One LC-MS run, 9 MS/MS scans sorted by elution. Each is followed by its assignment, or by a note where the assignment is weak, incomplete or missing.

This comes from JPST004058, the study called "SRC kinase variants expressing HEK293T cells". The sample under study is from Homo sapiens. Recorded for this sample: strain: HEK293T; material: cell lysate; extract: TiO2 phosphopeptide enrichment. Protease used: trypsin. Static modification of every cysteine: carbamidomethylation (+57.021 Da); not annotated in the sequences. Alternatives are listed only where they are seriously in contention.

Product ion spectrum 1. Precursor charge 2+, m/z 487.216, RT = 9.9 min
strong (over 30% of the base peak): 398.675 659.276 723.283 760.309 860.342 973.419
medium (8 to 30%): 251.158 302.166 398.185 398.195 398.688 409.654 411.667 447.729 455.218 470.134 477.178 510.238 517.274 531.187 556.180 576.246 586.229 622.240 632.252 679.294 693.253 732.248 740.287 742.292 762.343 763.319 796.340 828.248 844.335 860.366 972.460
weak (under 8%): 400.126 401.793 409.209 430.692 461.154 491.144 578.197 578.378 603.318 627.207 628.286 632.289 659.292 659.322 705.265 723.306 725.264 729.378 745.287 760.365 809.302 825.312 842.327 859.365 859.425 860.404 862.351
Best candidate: IHM[Oxidation]VY[Phospho]SK (confident, 99%)
Modified residues: oxidation on M3 and phosphorylation on Y5
Chemical formula: C40H65N10O14PS
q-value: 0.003
Labelled peaks: 398.185 is b3 | 455.218 is precursor-64^2+ | 477.178 is y3 | 576.246 is y4 | 705.265 is y5-18 | 723.283 is y5 | 740.287 is b5 | 763.319 is b6-64 | 796.340 is y6-64 | 809.302 is b6-18 | 842.327 is y6-18 | 860.342 is y6

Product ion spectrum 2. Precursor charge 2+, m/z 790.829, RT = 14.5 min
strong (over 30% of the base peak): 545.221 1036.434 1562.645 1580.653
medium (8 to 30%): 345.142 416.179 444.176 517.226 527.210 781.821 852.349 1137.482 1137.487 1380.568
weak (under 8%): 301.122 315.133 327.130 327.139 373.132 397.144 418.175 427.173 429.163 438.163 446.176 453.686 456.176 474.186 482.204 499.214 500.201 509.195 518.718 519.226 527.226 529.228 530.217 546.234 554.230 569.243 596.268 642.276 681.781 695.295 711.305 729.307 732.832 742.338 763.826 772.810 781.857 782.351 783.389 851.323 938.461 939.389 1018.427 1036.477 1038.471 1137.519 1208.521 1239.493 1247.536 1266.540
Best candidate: AEDGATPSPSNET[Phospho]PK (probable, 90%); or AEDGATPSPS[Phospho]NETPK (unlikely, 5%)
These differ only in where the modification sits.
Modified residues: phosphorylation on T13
Chemical formula: C61H98N17O30P
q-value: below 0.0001
Labelled peaks (best match): 345.142 is a4 | 373.132 is b4 | 416.179 is a5 | 444.176 is b5 | 517.226 is a6 | 518.718 is y9^2+ | 527.210 is b6-18 | 545.221 is b6 | 554.230 is y4 | 569.243 is y10^2+ | 642.276 is b7 | 681.781 is y13-18^2+ | 711.305 is b8-18 | 729.307 is b8 | 781.821 is precursor-18^2+ | 852.349 is y7 | 938.461 is y9-98 | 939.389 is y8 | 1018.427 is y9-18 | 1036.434 is y9 | 1137.482 is y10 | 1208.521 is y11 | 1239.493 is b13-98 | 1247.536 is y12-18 | 1380.568 is y13 | 1580.653 is precursor

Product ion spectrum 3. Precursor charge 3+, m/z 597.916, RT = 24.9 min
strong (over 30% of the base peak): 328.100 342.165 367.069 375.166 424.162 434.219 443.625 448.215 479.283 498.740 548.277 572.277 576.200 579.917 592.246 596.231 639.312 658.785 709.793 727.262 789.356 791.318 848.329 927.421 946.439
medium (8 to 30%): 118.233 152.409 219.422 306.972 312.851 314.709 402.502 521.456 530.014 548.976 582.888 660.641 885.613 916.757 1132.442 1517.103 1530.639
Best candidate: GPGYTQY[Phospho]GVSMHCVR (possible, 50%); or GPGY[Phospho]TQYGVSMHCVR (unlikely, 5%)
These differ only in where the modification sits.
Labelled peaks (best match): 375.166 is b4 | 434.219 is y3 | 592.246 is precursor-17^3+ | 789.356 is y6 | 927.421 is y8-18

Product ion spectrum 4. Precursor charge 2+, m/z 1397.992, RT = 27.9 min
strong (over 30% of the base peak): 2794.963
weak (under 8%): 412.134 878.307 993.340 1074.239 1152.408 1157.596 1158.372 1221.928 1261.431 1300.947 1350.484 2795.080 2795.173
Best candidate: M[Oxidation]ESEGGADDS[Phospho]AEEGDLLDDDDNEDR (unlikely, 30%); or M[Oxidation]ES[Phospho]EGGADDSAEEGDLLDDDDNEDR (unlikely, 30%)
These differ only in where the modification sits.
Labelled peaks (best match): 878.307 is y7 | 993.340 is y8 | 2794.963 is precursor

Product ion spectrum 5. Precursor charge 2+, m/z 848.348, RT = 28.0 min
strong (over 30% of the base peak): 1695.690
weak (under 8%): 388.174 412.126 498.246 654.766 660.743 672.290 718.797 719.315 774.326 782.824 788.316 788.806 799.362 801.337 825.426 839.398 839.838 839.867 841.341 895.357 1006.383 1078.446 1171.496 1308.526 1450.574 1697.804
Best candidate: MQQHFEFEY[Phospho]QTK (confident, 98%)
Modified residues: phosphorylation on Y9
Chemical formula: C73H103N18O25PS
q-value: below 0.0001
Labelled peaks: 654.766 is y9^2+ | 660.743 is b9^2+ | 672.290 is b5 | 718.797 is y10^2+ | 782.824 is y11^2+ | 799.362 is precursor-98^2+ | 801.337 is b6 | 839.838 is precursor-17^2+ | 895.357 is y6 | 1006.383 is y7-18 | 1308.526 is y9 | 1695.690 is precursor

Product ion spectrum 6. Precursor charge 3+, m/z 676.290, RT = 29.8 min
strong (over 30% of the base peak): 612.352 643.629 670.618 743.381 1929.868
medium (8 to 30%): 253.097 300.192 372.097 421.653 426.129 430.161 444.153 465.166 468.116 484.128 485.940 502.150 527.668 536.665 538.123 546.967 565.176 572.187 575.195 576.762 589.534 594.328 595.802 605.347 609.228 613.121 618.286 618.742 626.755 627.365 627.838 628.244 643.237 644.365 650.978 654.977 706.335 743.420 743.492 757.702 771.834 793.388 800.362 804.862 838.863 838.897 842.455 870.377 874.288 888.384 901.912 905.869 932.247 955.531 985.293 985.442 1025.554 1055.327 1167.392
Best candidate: HDPY[Phospho]T[Phospho]PNSLVMPRPDK (probable, 85%)
Modified residues: phosphorylation on Y4 and phosphorylation on T5
Chemical formula: C82H129N23O31P2S
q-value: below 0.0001
Labelled peaks: 253.097 is b2 | 300.192 is internal-SLV | 444.153 is b7-98^2+ | 536.665 is b8^2+ | 594.328 is y5-18 | 612.352 is y5 | 643.629 is precursor-98^3+ | 670.618 is precursor-17^3+ | 743.381 is y6 | 838.897 is y14-98^2+ | 842.455 is y7 | 955.531 is y8 | 985.293 is b7 | 1025.554 is y9-17 | 1167.392 is b9-18

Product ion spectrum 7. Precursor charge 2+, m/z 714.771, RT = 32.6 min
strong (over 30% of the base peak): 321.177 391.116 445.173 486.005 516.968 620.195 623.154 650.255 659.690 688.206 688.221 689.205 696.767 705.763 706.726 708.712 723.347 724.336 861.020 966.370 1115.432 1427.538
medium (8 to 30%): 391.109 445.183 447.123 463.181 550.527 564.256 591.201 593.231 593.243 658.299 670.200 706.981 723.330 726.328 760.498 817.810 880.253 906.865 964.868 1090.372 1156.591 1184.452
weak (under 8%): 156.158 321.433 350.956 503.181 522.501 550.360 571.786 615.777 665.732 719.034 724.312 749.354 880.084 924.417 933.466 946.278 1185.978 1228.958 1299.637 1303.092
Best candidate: EDAFY[Phospho]SWESSK (probable, 85%)
Modified residues: phosphorylation on Y5
Chemical formula: C61H82N13O25P
Labelled peaks: 321.177 is y3 | 445.173 is b4-18 | 463.181 is b4 | 650.255 is y10^2+ | 688.206 is b5-18 | 705.763 is precursor-18^2+ | 723.330 is y6 | 966.370 is y7 | 1090.372 is b8-18 | 1184.452 is y9

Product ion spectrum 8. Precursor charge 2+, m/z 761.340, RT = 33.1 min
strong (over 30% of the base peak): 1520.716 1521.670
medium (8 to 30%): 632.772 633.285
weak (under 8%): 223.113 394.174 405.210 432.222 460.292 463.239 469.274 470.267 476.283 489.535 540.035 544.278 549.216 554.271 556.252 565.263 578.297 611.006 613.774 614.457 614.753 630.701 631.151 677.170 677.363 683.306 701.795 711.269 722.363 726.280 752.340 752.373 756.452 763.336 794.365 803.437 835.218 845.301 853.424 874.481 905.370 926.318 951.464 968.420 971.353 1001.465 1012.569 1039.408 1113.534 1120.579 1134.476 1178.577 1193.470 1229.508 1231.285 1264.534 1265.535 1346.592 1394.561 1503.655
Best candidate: KEPQY[Phospho]LEMEFK (probable, 90%)
Modified residues: phosphorylation on Y5
Chemical formula: C66H101N14O23PS
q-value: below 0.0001
Labelled peaks: 405.210 is y3-18 | 554.271 is y4 | 614.753 is b9^2+ | 632.772 is y9^2+ | 683.306 is y5 | 726.280 is b5 | 752.340 is precursor-18^2+ | 968.420 is b7 | 1039.408 is y7 | 1264.534 is y9 | 1521.670 is precursor

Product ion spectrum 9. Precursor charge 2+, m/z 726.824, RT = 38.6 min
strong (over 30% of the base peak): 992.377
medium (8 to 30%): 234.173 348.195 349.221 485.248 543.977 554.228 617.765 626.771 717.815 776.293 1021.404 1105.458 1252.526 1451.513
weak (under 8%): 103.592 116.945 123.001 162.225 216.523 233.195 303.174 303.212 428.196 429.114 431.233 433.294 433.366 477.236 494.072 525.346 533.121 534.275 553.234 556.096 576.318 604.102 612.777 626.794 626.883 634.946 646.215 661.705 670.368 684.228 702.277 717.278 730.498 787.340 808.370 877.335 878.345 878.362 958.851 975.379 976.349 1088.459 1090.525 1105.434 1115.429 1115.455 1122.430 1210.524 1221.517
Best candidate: SLFIDTY[Phospho]SDVGR (confident, 99%)
Modified residues: phosphorylation on Y7
Chemical formula: C61H94N15O24P
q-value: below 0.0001
Labelled peaks: 348.195 is b3 | 477.236 is internal-FIDT | 553.234 is y9^2+ | 617.765 is y10-18^2+ | 626.771 is y10^2+ | 717.815 is precursor-18^2+ | 776.293 is y6 | 877.335 is y7 | 992.377 is y8 | 1105.458 is y9 | 1122.430 is b9 | 1221.517 is b10 | 1252.526 is y10